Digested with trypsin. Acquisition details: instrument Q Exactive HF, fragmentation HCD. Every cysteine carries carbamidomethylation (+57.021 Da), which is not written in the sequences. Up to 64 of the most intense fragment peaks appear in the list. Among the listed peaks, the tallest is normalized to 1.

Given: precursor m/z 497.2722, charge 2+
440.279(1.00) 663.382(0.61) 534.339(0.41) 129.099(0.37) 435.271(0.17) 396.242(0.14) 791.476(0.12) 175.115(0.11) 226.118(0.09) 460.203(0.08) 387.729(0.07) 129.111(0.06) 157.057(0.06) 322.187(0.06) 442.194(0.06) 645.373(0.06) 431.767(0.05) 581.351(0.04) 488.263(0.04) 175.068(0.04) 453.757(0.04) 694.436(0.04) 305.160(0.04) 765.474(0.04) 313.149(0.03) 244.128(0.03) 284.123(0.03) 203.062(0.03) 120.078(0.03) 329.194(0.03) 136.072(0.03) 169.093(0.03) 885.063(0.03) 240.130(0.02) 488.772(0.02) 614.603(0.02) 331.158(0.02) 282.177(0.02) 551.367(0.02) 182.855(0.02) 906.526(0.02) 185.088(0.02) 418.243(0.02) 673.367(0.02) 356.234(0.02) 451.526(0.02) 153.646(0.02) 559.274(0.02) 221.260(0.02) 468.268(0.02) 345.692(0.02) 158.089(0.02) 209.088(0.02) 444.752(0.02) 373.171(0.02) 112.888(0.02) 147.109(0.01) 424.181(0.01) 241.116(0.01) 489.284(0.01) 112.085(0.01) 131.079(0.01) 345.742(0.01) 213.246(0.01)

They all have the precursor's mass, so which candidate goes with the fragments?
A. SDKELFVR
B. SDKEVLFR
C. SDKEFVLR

Final answer: B, SDKEVLFR.

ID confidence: very high, 99%
Labelled peaks:
int(DK) 244.128
y2-NH3 305.160
b3-H2O 313.149
y2 322.187
b3 331.158
int(DKE) 373.171
y6-NH3++ 387.729
y6++ 396.242
y3-NH3 418.243
y3 435.271
b4-H2O 442.194
y7-H2O++ 444.752
y7++ 453.757
b4 460.203
precursor-H2O++ 488.263
y4 534.339
b5 559.274
y5-H2O 645.373
y5 663.382
y6 791.476